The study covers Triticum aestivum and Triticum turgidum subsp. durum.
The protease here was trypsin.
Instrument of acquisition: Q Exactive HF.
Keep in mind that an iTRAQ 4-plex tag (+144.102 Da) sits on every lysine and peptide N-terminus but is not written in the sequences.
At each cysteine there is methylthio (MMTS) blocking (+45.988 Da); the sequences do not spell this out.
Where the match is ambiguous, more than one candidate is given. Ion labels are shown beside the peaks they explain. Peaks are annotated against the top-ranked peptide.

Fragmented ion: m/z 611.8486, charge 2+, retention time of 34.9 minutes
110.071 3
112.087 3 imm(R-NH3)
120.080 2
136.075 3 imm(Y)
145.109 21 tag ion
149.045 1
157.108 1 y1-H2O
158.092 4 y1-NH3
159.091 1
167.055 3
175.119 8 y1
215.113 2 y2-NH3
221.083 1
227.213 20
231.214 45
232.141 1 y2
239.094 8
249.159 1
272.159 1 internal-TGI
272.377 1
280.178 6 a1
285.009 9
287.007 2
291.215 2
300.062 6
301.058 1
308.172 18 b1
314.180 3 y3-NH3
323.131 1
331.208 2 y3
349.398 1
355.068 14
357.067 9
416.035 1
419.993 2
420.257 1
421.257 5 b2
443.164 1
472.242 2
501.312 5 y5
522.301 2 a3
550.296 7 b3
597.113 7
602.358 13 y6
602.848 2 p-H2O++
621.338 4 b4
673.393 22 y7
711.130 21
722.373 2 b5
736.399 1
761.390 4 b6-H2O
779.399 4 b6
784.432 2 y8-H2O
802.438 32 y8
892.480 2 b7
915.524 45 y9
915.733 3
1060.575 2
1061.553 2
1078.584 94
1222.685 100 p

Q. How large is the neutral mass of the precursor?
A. First m/z − 1.00728, then × 2: 1221.683 Da.

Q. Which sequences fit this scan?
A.
  YIEATGIVGR | confident